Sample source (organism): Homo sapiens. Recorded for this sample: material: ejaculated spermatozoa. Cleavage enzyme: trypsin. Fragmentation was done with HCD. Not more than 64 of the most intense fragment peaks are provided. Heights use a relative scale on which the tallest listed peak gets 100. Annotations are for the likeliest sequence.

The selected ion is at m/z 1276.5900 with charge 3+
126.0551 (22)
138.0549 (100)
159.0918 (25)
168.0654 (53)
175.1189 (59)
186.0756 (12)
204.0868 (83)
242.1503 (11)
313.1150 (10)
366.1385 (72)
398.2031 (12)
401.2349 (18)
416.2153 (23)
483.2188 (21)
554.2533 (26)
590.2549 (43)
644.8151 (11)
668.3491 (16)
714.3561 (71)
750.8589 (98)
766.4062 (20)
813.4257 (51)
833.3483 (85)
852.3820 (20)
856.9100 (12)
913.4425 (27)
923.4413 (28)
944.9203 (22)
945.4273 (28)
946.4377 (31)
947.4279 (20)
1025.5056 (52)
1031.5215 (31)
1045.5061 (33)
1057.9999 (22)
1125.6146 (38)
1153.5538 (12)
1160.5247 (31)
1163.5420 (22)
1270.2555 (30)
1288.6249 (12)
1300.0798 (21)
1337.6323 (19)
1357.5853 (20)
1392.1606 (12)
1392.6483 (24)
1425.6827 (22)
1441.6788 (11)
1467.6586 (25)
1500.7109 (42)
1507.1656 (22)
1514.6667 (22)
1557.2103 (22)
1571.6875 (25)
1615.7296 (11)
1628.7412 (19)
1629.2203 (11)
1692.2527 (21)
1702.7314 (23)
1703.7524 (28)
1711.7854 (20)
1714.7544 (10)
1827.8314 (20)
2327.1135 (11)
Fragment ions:
175.1189	y1 +R
766.4062	y6
1031.5215	y8 +HQ
1467.6586	y12
1711.7854	y14 +ML
1163.5420	y19(2+)
1300.0798	y21(2+) +WS
1357.5853	y22(2+) +D
1514.6667	y25(2+) +SNL
1628.7412	y27(2+) +ID
1392.6483	y11-H2O
313.1150	b4-H2O
483.2188	b6-H2O
554.2533	b7-H2O
159.0918	W immonium
Rank 1: EGSGIGAIDSNLDWSHNFTN[Deamidated]MLGYTDHQFTELTR - tentative; else EGSGIGAIDSNLDWSHN[Deamidated]FTNMLGYTDHQFTELTR - tentative
The site of the modification is ambiguous.
Neutral mass: 3826.748 Da